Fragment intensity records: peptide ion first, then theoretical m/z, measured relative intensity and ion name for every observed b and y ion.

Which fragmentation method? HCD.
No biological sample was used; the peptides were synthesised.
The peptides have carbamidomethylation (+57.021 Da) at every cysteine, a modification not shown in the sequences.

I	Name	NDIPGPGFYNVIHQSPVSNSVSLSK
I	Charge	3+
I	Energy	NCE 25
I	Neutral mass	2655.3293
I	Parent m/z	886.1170
1157.595,100 y22++
343.161,26 b3+
230.077,21 b2+
1080.558,6 y20++
1109.069,5 y21++
1017.557,4 y10+
651.310,3 b7+
929.987,2 y17++
1032.031,2 y19++
1104.589,2 y11+
1369.707,2 y13+
//

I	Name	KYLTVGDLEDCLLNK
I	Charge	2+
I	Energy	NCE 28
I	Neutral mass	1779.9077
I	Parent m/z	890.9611
1176.557,100 y10+
261.156,54 y2+
605.366,46 b5+
1376.673,46 y12+
1275.625,35 y11+
647.354,33 y5+
1489.757,33 y13+
405.250,31 b3+
1004.508,27 y8+
374.240,22 y3+
777.414,21 b7+
1134.568,21 b10+
292.166,19 b2+
506.297,19 b4+
1520.766,18 b13+
1407.682,17 b12+
147.113,16 y1+
1652.820,15 y14+
762.381,14 y6+
1119.535,14 y9+
1019.541,12 b9+
1294.598,8 b11+
487.324,7 y4+
662.387,7 b6+
817.908,5 b14++
826.914,5 y14++
647.803,4 b11++
638.316,3 y11++
704.345,3 b12++
688.840,2 y12++
745.382,2 y13++
//

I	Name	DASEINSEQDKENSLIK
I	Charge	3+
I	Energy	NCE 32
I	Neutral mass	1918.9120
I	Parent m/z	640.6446
759.394,100 y13++
702.852,98 y12++
187.071,93 b2+
867.431,80 y15++
147.113,48 y1+
645.830,44 y11++
823.915,37 y14++
260.197,33 y2+
274.103,22 b3+
831.493,17 y7+
946.520,15 y8+
1074.579,15 y9+
574.356,13 y5+
1290.654,13 y11+
403.146,11 b4+
460.313,7 y4+
602.314,7 y10++
1203.622,7 y10+
1404.697,7 y12+
373.281,6 y3+
537.793,4 y9++
416.250,2 y7++
516.230,2 b5+
//

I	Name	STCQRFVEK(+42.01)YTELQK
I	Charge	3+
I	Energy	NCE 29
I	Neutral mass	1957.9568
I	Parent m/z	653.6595
885.946,100 y13++
781.409,60 y6+
618.346,48 y5+
805.930,31 y12++
189.087,30 b2+
951.515,26 y7+
1080.557,26 y8+
147.113,18 y1+
879.414,18 b7+
1008.457,18 b8+
388.255,16 y3+
517.298,16 y4+
275.171,13 y2+
741.901,13 y11++
780.346,13 b6+
589.785,12 b9++
476.261,9 y7++
633.277,9 b5+
1178.562,8 b9+
390.677,7 b6++
317.142,3 b5++
540.782,3 y8++
721.840,3 b11++
391.208,2 y6++
440.211,2 b7++
//

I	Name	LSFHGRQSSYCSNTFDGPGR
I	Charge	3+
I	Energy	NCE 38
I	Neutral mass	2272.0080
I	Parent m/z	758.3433
386.215,100 y4+
648.310,16 y6+
175.119,15 y1+
950.433,14 y9+
501.242,12 y5+
749.358,10 y7+
894.890,10 y16++
963.419,9 y17++
1110.463,9 y10+
863.401,8 y8+
329.193,7 y3+
201.123,6 b2+
1036.953,5 y18++
637.267,2 y11++
1000.496,2 b9+
1273.527,2 y11+
1163.559,1 b10+
//

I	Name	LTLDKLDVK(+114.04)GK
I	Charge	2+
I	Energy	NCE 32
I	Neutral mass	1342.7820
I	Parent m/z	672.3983
615.856,100 y10++
773.452,91 y6+
1016.573,83 y8+
660.367,77 y5+
565.332,76 y9++
215.139,73 b2+
446.272,67 y3+
1129.658,58 y9+
204.134,53 y2+
901.547,51 y7+
545.341,49 y4+
443.250,35 b4+
508.790,33 y8++
451.277,30 y7++
799.456,27 b7+
684.429,20 b6+
147.113,17 y1+
1140.662,17 b9+
898.524,12 b8+
1230.705,11 y10+
571.345,9 b5+
1197.684,7 b10+
//

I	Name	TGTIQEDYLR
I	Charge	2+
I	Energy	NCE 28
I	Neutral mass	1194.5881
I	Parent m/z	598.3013
823.394,100 y6+
695.336,49 y5+
260.124,39 b3+
936.479,30 y7+
566.293,19 y4+
159.076,13 b2+
451.266,12 y3+
468.743,10 y7++
175.119,9 y1+
412.201,8 y6++
373.208,7 b4+
1037.526,7 y8+
288.203,5 y2+
519.267,5 y8++
501.267,4 b5+
1094.548,3 y9+
547.777,2 y9++
//